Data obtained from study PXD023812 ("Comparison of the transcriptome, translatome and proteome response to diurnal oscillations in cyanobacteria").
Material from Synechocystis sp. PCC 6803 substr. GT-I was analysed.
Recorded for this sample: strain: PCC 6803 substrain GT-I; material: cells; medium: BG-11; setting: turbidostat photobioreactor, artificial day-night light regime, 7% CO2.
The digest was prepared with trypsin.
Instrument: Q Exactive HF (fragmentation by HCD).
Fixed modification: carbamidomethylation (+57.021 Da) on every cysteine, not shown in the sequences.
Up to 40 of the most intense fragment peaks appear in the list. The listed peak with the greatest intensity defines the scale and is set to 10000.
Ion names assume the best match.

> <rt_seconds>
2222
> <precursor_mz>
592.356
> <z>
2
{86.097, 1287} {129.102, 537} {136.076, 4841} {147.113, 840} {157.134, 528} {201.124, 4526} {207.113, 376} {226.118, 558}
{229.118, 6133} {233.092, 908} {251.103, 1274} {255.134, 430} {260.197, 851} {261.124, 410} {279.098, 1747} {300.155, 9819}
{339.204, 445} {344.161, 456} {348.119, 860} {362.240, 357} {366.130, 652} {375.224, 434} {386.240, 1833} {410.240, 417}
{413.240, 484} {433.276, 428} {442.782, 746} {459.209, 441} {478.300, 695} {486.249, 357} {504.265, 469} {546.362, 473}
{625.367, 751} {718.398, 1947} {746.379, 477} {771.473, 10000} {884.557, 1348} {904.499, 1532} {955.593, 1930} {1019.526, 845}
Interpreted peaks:
  147.113 y(1) +K
  362.240 y(3) +SK
  433.276 y(4) +A
  546.362 y(5) +L
  771.473 y(7) +PQ
  386.240 y(7)^2+
  884.557 y(8) +L
  442.782 y(8)^2+
  955.593 y(9) +A
  478.300 y(9)^2+
  229.118 b(2) +DL
  300.155 b(3) +A
  413.240 b(4) +L
  129.102 y(1)-H2O
  201.124 a(2)
  226.118 PQ internal
  339.204 LPQ internal
  410.240 ALPQ internal
  625.367 PQLASK internal
  86.097 L/I immonium
Proposed peptide: DLALPQLASKK (0.99)
Chemical formula: C53H94N14O16
Matched intensity: 69%
Bond coverage: 7 of 10
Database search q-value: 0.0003
From protein: Photosystem I reaction center subunit PsaK 2 (psaK2, P74564)
Organism: Synechocystis sp.
Precursor neutral mass: 1182.697 Da
Order not shown by the fragments: D1-L2, P5-Q6, S9-K10